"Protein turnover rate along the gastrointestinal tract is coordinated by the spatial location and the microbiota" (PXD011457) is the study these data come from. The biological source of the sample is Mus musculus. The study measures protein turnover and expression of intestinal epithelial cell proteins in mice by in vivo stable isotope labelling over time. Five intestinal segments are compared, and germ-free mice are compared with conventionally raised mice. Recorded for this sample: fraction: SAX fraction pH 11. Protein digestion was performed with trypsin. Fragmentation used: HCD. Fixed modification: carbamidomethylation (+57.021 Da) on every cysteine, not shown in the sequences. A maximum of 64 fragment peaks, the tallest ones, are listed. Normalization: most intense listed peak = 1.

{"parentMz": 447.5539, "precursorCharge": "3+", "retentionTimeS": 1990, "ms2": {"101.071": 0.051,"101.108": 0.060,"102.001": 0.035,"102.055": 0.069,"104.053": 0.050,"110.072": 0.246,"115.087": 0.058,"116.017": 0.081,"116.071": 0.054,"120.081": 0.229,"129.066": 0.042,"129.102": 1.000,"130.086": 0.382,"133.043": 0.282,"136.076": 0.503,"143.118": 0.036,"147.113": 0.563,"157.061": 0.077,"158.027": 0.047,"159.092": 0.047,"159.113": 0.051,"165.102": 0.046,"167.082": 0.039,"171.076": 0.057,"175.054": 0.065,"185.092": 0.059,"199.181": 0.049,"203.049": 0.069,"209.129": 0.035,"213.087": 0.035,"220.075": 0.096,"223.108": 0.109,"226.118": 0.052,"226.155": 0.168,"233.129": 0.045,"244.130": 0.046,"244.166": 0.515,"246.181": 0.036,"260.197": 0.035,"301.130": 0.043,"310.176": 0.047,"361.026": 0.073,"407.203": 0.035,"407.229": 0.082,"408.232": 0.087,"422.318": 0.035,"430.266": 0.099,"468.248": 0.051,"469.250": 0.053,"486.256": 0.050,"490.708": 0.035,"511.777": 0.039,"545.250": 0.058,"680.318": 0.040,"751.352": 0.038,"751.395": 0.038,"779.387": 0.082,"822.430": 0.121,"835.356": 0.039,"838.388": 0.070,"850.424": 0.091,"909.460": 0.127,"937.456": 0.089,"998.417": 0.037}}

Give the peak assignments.
mz,ion
147.113,y1
244.166,y2
511.777,y8++
835.356,b7
998.417,b8
129.102,y1-H2O
130.086,y1-NH3
226.155,y2-H2O
490.708,b8-H2O++
133.043,a1
220.075,a2
101.108,imm. K
136.076,imm. Y

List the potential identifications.
1. CSACSRLYVPK (confident)

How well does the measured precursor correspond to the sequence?
Expected m/z 447.5532; deviation +1.6 ppm.

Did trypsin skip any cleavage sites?
The enzyme failed to cut after R6, giving a count of 1.